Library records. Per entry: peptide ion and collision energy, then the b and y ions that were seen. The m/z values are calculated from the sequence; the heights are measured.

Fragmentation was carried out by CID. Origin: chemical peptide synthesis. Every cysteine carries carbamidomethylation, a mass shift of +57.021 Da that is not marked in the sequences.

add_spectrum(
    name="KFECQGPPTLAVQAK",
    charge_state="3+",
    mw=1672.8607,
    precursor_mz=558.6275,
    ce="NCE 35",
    m_z=np.array([173.608, 218.150, 223.142, 276.171, 283.126, 315.203, 346.208, 347.155, 375.666, 405.213, 414.253, 424.192, 445.277, 462.779, 472.718, 491.290, 516.314, 523.242, 565.244, 579.784, 615.303, 629.398, 635.335, 664.837, 693.302, 699.856, 728.866, 730.446, 750.324, 764.385, 773.390, 827.499, 847.377, 924.551, 981.573, 1045.477]),
    h=np.array([5, 10, 5, 10, 5, 10, 26, 10, 44, 15, 21, 69, 59, 100, 28, 44, 97, 64, 18, 49, 54, 33, 31, 18, 36, 18, 26, 26, 97, 41, 13, 59, 8, 10, 5, 5]),
    ann=["y3++", "y2", "y4++", "b2", "b4++", "y6++", "y3", "b5++", "b6++", "b3", "y8++", "b7++", "y4", "y9++", "b8++", "y10++", "y5", "b9++", "b4", "b10++", "b11++", "y6", "y12++", "b12++", "b5", "y13++", "b13++", "y7", "b6", "b14++", "y14++", "y8", "b7", "y9", "y10", "b9"]
)

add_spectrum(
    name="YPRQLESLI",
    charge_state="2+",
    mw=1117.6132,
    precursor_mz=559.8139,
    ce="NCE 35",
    m_z=np.array([245.186, 261.123, 332.218, 394.208, 417.224, 429.756, 437.725, 461.261, 478.282, 494.267, 545.283, 658.367, 787.410, 858.504, 874.442, 987.526]),
    h=np.array([7, 1, 4, 9, 4, 7, 17, 4, 5, 100, 4, 10, 32, 4, 26, 23]),
    ann=["y2", "b2", "y3", "b6++", "b3", "y7++", "b7++", "y4", "y8++", "b8++", "b4", "b5", "b6", "y7", "b7", "b8"]
)

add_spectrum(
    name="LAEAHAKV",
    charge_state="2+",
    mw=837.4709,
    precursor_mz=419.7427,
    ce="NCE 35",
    m_z=np.array([185.128, 227.642, 246.181, 314.171, 317.218, 327.682, 361.203, 363.201, 385.208, 454.277, 522.267, 525.314, 593.304, 654.357, 721.399, 725.394]),
    h=np.array([53, 1, 10, 11, 15, 26, 70, 30, 6, 19, 15, 31, 15, 100, 16, 27]),
    ann=["b2", "y4++", "y2", "b3", "y3", "y6++", "b7++", "y7++", "b4", "y4", "b5", "y5", "b6", "y6", "b7", "y7"]
)

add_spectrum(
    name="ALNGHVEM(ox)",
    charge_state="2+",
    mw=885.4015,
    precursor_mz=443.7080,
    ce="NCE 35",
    m_z=np.array([166.053, 185.128, 295.096, 299.171, 351.647, 394.164, 408.189, 493.252, 531.223, 588.245, 592.320, 702.288, 721.363]),
    h=np.array([16, 27, 4, 4, 9, 6, 14, 4, 2, 17, 9, 100, 34]),
    ann=["y1", "b2", "y2", "b3", "y6++", "y3", "y7++", "b5", "y4", "y5", "b6", "y6", "b7"]
)

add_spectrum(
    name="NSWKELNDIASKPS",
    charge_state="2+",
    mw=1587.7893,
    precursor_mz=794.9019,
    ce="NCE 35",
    m_z=np.array([331.198, 388.162, 416.214, 418.230, 472.756, 489.267, 494.230, 516.257, 537.277, 550.772, 586.291, 601.325, 602.351, 629.807, 645.299, 694.364, 717.378, 737.880, 742.381, 758.383, 831.421, 872.426, 944.505, 987.453, 1073.547, 1100.537, 1171.574, 1201.642, 1258.606, 1386.701, 1387.722]),
    h=np.array([18, 30, 3, 20, 2, 31, 43, 5, 5, 10, 8, 25, 46, 71, 25, 66, 18, 39, 77, 44, 25, 18, 34, 62, 64, 61, 87, 36, 100, 95, 57]),
    ann=["y3", "b3", "y8++", "y4", "y9++", "y5", "b8++", "b4", "y10++", "b9++", "b10++", "y11++", "y6", "b11++", "b5", "y12++", "y7", "y13++", "b13++", "b6", "y8", "b7", "y9", "b8", "y10", "b9", "b10", "y11", "b11", "b12", "y12"]
)

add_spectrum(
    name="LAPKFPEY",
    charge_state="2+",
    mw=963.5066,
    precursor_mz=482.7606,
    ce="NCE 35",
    m_z=np.array([182.081, 185.128, 342.174, 390.700, 392.224, 780.393, 783.440]),
    h=np.array([4, 7, 2, 100, 3, 28, 6]),
    ann=["y1", "b2", "y5++", "y6++", "b7++", "y6", "b7"]
)

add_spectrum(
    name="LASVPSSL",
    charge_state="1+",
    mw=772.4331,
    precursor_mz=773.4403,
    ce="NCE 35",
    m_z=np.array([272.160, 306.166, 403.219, 502.287, 555.314, 589.319, 642.346]),
    h=np.array([2, 1, 100, 3, 2, 3, 6]),
    ann=["b3", "y3", "y4", "y5", "b6", "y6", "b7"]
)

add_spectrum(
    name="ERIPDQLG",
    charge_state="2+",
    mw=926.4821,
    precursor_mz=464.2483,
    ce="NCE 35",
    m_z=np.array([189.123, 286.151, 317.182, 370.190, 399.235, 426.732, 432.209, 529.262, 611.315, 642.346, 739.373]),
    h=np.array([7, 2, 2, 6, 7, 100, 2, 7, 3, 2, 18]),
    ann=["y2", "b2", "y3", "b6++", "b3", "b7++", "y4", "y5", "b5", "y6", "b6"]
)

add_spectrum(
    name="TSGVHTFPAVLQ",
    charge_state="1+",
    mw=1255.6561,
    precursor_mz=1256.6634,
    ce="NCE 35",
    m_z=np.array([482.236, 527.319, 583.283, 674.387, 730.352, 775.435, 827.405, 898.442, 912.494, 997.510, 1011.562, 1068.584, 1110.594, 1155.616]),
    h=np.array([5, 9, 11, 8, 70, 2, 5, 21, 19, 90, 4, 11, 100, 2]),
    ann=["b5", "y5", "b6", "y6", "b7", "y7", "b8", "b9", "y8", "b10", "y9", "y10", "b11", "y11"]
)

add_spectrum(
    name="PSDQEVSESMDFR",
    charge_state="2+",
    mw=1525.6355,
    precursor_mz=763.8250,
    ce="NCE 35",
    m_z=np.array([300.119, 322.187, 428.178, 437.214, 550.240, 557.220, 568.255, 614.269, 655.287, 656.289, 671.783, 715.299, 743.321, 784.329, 871.361, 872.363, 959.395, 970.430, 1090.436, 1099.472, 1205.463, 1227.531, 1342.558, 1352.531, 1429.590]),
    h=np.array([9, 62, 13, 10, 1, 26, 9, 2, 32, 45, 4, 3, 7, 18, 100, 59, 4, 52, 3, 23, 51, 9, 10, 2, 6]),
    ann=["b3", "y2", "b4", "y3", "y9++", "b5", "y4", "y10++", "y5", "b6", "y11++", "y12++", "b7", "y6", "y7", "b8", "b9", "y8", "b10", "y9", "b11", "y10", "y11", "b12", "y12"]
)

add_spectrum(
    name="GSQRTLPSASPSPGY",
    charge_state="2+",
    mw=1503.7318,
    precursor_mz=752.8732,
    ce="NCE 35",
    m_z=np.array([336.155, 423.187, 429.220, 520.240, 530.268, 585.299, 607.272, 616.817, 633.826, 643.352, 662.336, 678.309, 680.846, 724.362, 740.405, 765.341, 827.437, 862.394, 898.474, 975.478, 985.506, 1076.526, 1082.559, 1169.591, 1232.627]),
    h=np.array([56, 5, 2, 41, 4, 2, 54, 2, 3, 100, 41, 4, 4, 4, 2, 2, 8, 100, 72, 4, 81, 3, 2, 66, 1]),
    ann=["y3", "y4", "b4", "y5", "b5", "b12++", "y6", "y12++", "b13++", "b6", "b14++", "y7", "y13++", "y14++", "b7", "y8", "b8", "y9", "b9", "y10", "b10", "y11", "b11", "b12", "y12"]
)